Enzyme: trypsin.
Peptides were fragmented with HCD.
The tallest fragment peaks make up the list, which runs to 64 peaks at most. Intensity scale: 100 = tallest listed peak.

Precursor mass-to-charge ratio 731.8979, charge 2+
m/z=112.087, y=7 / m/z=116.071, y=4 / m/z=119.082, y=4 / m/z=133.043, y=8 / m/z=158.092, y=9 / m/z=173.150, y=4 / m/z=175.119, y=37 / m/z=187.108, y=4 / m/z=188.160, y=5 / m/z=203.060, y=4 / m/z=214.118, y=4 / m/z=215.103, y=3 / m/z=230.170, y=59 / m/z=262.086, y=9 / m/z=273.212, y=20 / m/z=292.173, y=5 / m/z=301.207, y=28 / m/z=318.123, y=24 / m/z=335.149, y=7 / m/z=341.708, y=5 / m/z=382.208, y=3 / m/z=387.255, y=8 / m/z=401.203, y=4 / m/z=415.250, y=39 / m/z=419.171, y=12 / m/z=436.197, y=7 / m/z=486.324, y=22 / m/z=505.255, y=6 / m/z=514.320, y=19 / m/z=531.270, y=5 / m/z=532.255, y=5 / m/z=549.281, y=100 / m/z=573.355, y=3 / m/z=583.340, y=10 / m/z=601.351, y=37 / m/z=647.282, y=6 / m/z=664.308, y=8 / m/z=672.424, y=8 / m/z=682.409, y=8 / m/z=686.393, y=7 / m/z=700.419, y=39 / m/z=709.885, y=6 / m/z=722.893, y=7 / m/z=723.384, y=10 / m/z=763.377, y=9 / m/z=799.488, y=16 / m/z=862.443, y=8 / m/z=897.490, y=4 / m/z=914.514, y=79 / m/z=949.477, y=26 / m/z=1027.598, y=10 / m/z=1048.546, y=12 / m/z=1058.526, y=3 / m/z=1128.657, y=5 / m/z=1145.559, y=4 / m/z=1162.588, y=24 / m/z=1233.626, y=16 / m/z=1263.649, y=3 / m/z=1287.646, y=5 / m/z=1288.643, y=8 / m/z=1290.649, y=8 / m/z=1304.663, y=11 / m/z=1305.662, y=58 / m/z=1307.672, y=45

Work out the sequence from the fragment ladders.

The neutral mass is 1461.781 Da for the 2+ precursor at m/z 731.8979.

y ions, from the C-terminus, starting at water plus a proton (19.018):
y1 175.119: +156.101 = R
y2 335.149: +160.030 = C(+57.02)
y3 436.197: +101.048 = T
y4 549.281: +113.084 = L/I
y5 664.308: +115.027 = D
y6 763.377: +99.069 = V
y7 862.443: +99.066 = V
y8 949.477: +87.034 = S
y9 1048.546: +99.069 = V
y10 1162.588: +114.042 = N
From: last y ion; to: whole peptide (MH+); difference: 300.20 = A with the terminal +229.16

Stepping through the b ions from the N-terminus, beginning from a proton (1.007):
b1 301.207: +300.200 = A with the terminal +229.16
b2 415.250: +114.043 = N
b3 514.320: +99.070 = V
b4 601.351: +87.031 = S
b5 700.419: +99.068 = V
b6 799.488: +99.069 = V
b7 914.514: +115.026 = D
b8 1027.598: +113.084 = L/I
From the last b ion to the whole peptide (MH+ - H2O): 417.18 = residues left unassigned

Peptide matched to the spectrum: [TMT6plex]-ANVSVVDLTC[Carbamidomethyl]R, computed mass 1461.781 Da. The steps do not tell L from I, so the letters chosen there are not shown by the ladders.

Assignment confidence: 0.99
Interpreted peaks: {"112.087": "imm R-17", "133.043": "imm C(cam)", "158.092": "y1-17", "175.119": "y1", "187.108": "internal-VS", "214.118": "internal-NV", "215.103": "internal-VD", "230.170": "intact tag", "262.086": "internal-TC[Carbamidomethyl]", "273.212": "a1", "301.207": "b1", "318.123": "y2-17", "335.149": "y2", "387.255": "a2", "401.203": "internal-SVVD", "415.250": "b2", "419.171": "y3-17", "436.197": "y3", "486.324": "a3", "514.320": "b3", "531.270": "y4-18", "532.255": "y4-17", "549.281": "y4", "573.355": "a4", "583.340": "b4-18", "601.351": "b4", "647.282": "y5-17", "664.308": "y5", "672.424": "a5", "682.409": "b5-18", "700.419": "b5", "722.893": "precursor-18(2+)", "723.384": "precursor-17(2+)", "763.377": "y6", "799.488": "b6", "862.443": "y7", "897.490": "b7-17", "914.514": "b7", "949.477": "y8", "1027.598": "b8", "1048.546": "y9", "1145.559": "y10-17", "1162.588": "y10"}